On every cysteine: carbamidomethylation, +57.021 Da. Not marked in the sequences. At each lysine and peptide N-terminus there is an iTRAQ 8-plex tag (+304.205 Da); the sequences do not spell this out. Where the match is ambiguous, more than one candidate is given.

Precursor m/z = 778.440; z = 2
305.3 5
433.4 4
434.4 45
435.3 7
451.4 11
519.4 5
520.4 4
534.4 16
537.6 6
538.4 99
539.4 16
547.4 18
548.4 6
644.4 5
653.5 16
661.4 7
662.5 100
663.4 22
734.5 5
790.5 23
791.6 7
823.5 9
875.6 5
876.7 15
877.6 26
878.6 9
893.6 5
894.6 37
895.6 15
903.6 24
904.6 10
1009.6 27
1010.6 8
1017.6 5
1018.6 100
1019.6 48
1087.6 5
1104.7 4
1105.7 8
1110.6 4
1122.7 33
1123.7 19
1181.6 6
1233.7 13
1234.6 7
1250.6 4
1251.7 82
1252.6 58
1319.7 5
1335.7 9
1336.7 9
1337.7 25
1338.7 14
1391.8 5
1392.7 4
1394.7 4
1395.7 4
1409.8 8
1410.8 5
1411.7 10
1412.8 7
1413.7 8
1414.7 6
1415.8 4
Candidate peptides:
#1 ELDQLDSK	99%
Modifications: only the fixed ones; Molecular formula: C53[13C]14H114N16[15N]2O23; Share of listed intensity explained: 68%; Cleavages seen: 7 of 7; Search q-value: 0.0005; Neutral mass: 1554.865 Da; Order taken from the database: none
Peak identities: y1-H2O = 433.4, b1 = 434.4, b1 isotope = 435.3, y1 = 451.4, a2 = 519.4, y2 = 538.4, y2 isotope = 539.4, b2 = 547.4, b2 isotope = 548.4, b3-H2O = 644.4, y3 = 653.5, b3 = 662.5, b3 isotope = 663.4, b4 = 790.5, b4 isotope = 791.6, a5 = 875.6, y5-H2O = 876.7, y5-NH3 = 877.6, y5-NH3 isotope = 878.6, y5 = 894.6, y5 isotope = 895.6, b5 = 903.6, b5 isotope = 904.6, y6 = 1009.6, y6 isotope = 1010.6, b6 = 1018.6, b6 isotope = 1019.6, b7-H2O = 1087.6, y7-H2O = 1104.7, b7 = 1105.7, y7 = 1122.7, y7 isotope = 1123.7

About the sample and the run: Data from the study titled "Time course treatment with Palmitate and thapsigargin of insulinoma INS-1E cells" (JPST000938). The sample derives from Rattus rattus. Recorded for this sample: material: INS-1E insulinoma cells; strain: INS-1E. The proteins had been digested by trypsin. Data were collected with CID fragmentation on LTQ Orbitrap Velos. Fragments were measured at unit resolution, so match them within 0.5 m/z.